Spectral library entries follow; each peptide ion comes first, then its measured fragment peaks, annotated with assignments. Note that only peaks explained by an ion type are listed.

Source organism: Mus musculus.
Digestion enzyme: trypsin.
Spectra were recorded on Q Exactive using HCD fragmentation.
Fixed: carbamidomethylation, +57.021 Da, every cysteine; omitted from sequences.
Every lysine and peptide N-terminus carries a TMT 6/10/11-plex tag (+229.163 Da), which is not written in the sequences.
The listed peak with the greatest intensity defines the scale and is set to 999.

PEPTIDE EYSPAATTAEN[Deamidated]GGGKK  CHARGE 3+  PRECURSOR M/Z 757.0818
136.076	33	imm Y
169.097	29	int PA
185.092	82	int SP
230.170	999	intact tag
240.135	35	int PAA
331.217	178	a1
359.213	335	b1
376.276	302	y1
424.292	58	y4²⁺
452.803	886	y5²⁺
494.281	117	a2
510.316	111	y6²⁺
522.276	263	b2
574.837	33	y7²⁺
581.313	97	a3
591.300	108	b3-H2O
609.308	307	b3
610.353	40	y8²⁺
711.401	30	y10²⁺
711.904	34	y10²⁺ isotope
749.404	26	a5
751.076	30	prec-H2O³⁺
777.398	178	b5
830.967	127	y13²⁺
848.434	131	b6
874.479	59	y14²⁺
904.596	208	y5
931.471	57	b7-H2O
949.476	64	b7
1019.624	95	y6
1148.671	36	y7
1365.640	107	b11
Chance of being right: 99%

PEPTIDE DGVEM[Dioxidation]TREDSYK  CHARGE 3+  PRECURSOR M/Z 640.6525
102.056	168	imm E
112.087	176	imm R-NH3
136.076	183	imm Y
230.170	999	intact tag
345.197	585	b1
376.276	565	y1
402.219	216	b2
473.293	217	a3
501.288	300	b3
525.758	148	b7²⁺
539.341	205	y2
626.371	729	y3
630.330	475	b4
634.647	102	prec-H2O³⁺
645.815	178	y8²⁺
647.794	750	b9²⁺
741.398	172	y4
788.383	399	y11²⁺
793.362	244	b5
870.449	150	y5
Chance of being right: 90%